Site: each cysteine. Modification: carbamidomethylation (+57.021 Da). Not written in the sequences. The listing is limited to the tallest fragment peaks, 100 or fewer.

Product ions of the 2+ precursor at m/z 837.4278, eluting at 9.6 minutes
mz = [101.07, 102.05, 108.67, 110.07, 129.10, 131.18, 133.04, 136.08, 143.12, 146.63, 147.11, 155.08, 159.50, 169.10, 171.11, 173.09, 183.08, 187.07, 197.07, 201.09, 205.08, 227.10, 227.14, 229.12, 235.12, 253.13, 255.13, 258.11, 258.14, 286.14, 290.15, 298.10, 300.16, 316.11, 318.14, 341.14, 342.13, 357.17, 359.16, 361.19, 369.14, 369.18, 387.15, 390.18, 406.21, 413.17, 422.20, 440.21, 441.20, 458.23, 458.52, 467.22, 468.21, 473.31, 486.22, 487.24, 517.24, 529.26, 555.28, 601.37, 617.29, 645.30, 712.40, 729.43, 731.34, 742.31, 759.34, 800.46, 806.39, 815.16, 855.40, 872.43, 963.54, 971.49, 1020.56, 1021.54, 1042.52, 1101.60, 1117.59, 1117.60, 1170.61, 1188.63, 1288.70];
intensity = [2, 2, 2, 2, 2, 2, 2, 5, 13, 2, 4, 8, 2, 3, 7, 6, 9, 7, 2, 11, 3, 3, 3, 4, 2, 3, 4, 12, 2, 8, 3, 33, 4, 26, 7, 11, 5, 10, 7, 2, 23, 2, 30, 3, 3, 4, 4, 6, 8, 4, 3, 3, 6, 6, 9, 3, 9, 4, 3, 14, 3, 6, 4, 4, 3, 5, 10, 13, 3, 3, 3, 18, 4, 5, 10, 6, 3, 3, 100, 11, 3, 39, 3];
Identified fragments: {"y1": 147.11, "y4": 473.31, "y6": 601.37, "y7": 729.43, "y8": 800.46, "y9": 963.54, "y10": 1020.56, "y11": 1117.60, "y12": 1188.63, "b2": 201.09, "b3": 316.11, "b4": 387.15, "b5": 486.22, "y1-H2O": 129.10, "y7-NH3": 712.40, "b2-H2O": 183.08, "b3-H2O": 298.10, "b4-H2O": 369.14, "b5-H2O": 468.21, "a1": 102.05, "a2": 173.09, "a4": 359.16, "internal AV-CO": 143.12, "internal PG": 155.08, "internal AP": 169.10, "internal AV": 171.11, "internal AD": 187.07, "internal ADA": 258.11, "internal DAV": 286.14, "internal PGY": 318.14, "internal ADAV": 357.17, "internal PGYAQ": 517.24, "immonium Q": 101.07, "immonium Y": 136.08}
Candidates, best first:
#1 EADAVAPGYAQGANLVK 0.99
Modifications: none; Molecular formula: C73H116N20O25; Order not shown by the fragments: E1-A2, G12-A13, N14-V16

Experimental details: The sample was digested using trypsin. MS used: Orbitrap Fusion Lumos.